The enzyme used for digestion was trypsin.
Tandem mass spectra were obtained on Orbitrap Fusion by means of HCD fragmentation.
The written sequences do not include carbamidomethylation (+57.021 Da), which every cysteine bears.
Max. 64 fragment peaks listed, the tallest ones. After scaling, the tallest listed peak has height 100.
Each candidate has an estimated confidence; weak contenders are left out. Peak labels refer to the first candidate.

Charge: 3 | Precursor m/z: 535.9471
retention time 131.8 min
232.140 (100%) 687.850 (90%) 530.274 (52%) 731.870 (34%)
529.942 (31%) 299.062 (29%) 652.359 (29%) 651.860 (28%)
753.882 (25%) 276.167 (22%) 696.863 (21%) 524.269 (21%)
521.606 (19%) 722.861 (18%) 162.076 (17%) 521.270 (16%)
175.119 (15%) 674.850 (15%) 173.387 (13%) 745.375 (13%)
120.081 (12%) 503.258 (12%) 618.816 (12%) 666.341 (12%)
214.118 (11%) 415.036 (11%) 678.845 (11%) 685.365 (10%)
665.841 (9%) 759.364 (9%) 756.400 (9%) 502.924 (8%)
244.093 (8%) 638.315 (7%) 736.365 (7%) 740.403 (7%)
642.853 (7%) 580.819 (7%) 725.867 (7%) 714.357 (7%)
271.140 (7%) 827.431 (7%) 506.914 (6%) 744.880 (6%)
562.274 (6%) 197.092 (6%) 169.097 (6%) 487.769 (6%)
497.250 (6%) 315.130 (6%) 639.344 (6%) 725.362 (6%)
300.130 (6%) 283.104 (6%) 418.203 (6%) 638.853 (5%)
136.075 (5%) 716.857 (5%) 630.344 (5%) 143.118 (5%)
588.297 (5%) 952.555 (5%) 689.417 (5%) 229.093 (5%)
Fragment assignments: 175.119 y1 +R, 232.140 y2 +G, 562.274 y11++, 618.816 y12++ +L, 696.863 y14++ +GV, 753.882 y15++ +N, 502.924 y15+++, 214.118 b2 +VN, 271.140 b3 +G, 687.850 y14-H2O++, 744.880 y15-H2O++, 745.375 y15-NH3++, 197.092 b2-NH3, 529.942 prec-H2O+++, 530.274 prec-NH3+++, 503.258 y15+++ isotope
Proposed peptides:
1) VNGVLTALPVSVADGR + a calcium ion in place of two protons (+37.947 Da) (site open), probability 0.40
Observed mass: 1604.819 Da